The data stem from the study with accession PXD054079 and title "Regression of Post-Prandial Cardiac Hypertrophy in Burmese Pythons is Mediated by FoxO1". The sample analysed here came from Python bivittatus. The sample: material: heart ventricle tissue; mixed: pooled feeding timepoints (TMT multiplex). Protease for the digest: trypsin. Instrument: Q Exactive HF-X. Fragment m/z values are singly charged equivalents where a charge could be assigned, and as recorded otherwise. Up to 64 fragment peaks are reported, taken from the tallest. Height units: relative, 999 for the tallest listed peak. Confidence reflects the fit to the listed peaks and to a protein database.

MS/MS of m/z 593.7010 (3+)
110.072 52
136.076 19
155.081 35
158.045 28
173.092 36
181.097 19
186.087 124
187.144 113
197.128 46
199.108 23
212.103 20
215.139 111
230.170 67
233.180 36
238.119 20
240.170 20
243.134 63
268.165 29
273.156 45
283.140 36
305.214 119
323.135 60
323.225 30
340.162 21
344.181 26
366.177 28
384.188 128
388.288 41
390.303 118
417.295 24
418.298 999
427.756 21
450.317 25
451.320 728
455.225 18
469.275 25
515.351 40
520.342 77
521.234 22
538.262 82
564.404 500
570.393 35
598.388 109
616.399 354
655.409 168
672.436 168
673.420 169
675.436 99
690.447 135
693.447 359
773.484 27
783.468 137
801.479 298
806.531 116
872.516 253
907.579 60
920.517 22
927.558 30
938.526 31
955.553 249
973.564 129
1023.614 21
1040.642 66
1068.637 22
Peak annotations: y1 (451.32), y2 (564.40), y3 (693.45), y4 (806.53), y5 (907.58), b1 (418.30), b2 (515.35), b3 (616.40), b4 (673.42), b5 (801.48), b6 (872.52), b7 (973.56), y3-H2O (675.44), b3-H2O (598.39), b4-H2O (655.41), b5-H2O (783.47), b7-H2O (955.55), b8-H2O (1068.64), a1 (390.30), a5 (773.48), internal AT-H2O (155.08), internal AT (173.09), internal PT-H2O (181.10), internal GQ (186.09), internal TL-CO (187.14), internal TL-H2O (197.13), internal PT (199.11), internal TL (215.14), internal LE (243.13), internal TLE (344.18), internal PTGQ (384.19), internal PTGQA (455.23), tag ion (305.21)
Candidate sequences:
#1 (+304.21)-IPTGQATLELK(+304.21) (prob. 99%)
Mods: a TMTpro tag on the N-terminus and a TMTpro tag on K11 | Error: +0.7 ppm | Bond coverage: 10 of 10 | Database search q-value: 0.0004 | Source protein: Protein AHNAK2 isoform X1 (AHNAK2, A0A9F5IB33) | Order not fixed by the main ion series: none